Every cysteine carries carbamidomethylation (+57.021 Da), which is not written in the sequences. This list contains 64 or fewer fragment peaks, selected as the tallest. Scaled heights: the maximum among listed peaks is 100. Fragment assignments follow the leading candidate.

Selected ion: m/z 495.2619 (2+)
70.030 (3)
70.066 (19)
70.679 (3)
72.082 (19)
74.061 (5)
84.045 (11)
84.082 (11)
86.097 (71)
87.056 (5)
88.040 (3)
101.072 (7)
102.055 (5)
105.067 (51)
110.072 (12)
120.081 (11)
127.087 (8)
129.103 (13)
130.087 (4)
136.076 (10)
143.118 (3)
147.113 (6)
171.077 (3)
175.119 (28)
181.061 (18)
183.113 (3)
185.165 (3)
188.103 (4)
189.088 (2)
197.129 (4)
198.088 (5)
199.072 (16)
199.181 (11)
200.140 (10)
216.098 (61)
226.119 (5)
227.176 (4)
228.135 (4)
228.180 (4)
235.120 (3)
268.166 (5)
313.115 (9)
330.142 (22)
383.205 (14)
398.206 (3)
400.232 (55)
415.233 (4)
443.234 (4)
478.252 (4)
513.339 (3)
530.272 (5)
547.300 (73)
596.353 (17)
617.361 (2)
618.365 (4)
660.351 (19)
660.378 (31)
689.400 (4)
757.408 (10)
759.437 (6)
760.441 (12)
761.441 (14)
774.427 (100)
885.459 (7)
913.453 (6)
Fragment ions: y6+ (774.427) | y4+ (547.300) | L/I immonium (86.097) | b2+ (216.098) | y3+ (400.232) | y1+ (175.119) | b3+ (330.142) | P immonium (70.066) | b2-NH3+ (199.072) | y3-NH3+ (383.205) | F immonium (120.081) | Q-NH3 immonium (84.045) | int(NI-CO) (200.140) | y6-NH3+ (757.408) | b3-NH3+ (313.115) | Q immonium (101.072) | y7-NH3+ (885.459) | y4-NH3+ (530.272) | N immonium (87.056) | int(PQ) (226.119) | b2-H2O+ (198.088) | int(NI) (228.135) | a2+ (188.103)
Potential peptides:
1) SQNIFPQR | almost certain, 99%
Precursor mass error: +0.2 ppm | Backbone bonds with an ion: 5 of 7 | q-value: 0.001 | Neutral mass: 988.509 Da

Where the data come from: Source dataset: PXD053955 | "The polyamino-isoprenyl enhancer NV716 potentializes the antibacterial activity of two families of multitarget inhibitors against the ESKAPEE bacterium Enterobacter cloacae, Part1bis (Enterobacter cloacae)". Sample from Enterobacter cloacae. Sample details: strain: ATCC 23355; material: cell lysate; extract: streptavidin enrichment of click-labelled proteins. The digest was prepared with trypsin. The spectra were recorded on Q Exactive Plus. Note that fragments of known charge are reported as if singly charged.